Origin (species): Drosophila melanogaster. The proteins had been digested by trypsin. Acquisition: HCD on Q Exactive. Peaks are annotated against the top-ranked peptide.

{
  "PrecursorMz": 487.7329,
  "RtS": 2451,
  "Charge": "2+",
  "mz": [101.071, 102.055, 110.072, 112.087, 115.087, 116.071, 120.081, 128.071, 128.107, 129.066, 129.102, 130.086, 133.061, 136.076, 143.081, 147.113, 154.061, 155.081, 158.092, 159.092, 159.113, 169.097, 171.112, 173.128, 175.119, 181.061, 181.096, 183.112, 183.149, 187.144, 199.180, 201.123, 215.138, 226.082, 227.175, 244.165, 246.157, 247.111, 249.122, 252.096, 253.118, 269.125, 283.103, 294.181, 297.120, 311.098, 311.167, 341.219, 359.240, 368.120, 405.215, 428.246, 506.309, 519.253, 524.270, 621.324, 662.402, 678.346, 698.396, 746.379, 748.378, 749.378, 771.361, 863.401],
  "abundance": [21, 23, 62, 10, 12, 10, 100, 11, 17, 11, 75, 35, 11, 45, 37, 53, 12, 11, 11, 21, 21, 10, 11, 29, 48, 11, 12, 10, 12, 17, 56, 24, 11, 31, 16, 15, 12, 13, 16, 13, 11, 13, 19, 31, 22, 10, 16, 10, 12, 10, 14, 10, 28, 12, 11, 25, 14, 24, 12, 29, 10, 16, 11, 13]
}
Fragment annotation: imm. Q (101.071) | imm. E (102.055) | imm. F (120.081) | y1-H2O (129.102) | y1-NH3 (130.086) | y1 (147.113) | b2 (226.082) | a3 (269.125) | y2 (294.181) | b3 (297.120) | y5 2+ (311.167) | y3-H2O (405.215) | y4 (524.270) | y5 (621.324) | y6 (678.346) | y7 (749.378)
Match: (pyro)-QNAGPTEFK
ID confidence: high, 99%
Monoisotopic mass: 973.4505 Da | Precursor error: +0.8 ppm | Backbone bonds with an ion: 6 of 8 | Precursor neutral mass: 973.451 Da | Residues the ladder does not order: Q1-N2, T6-E7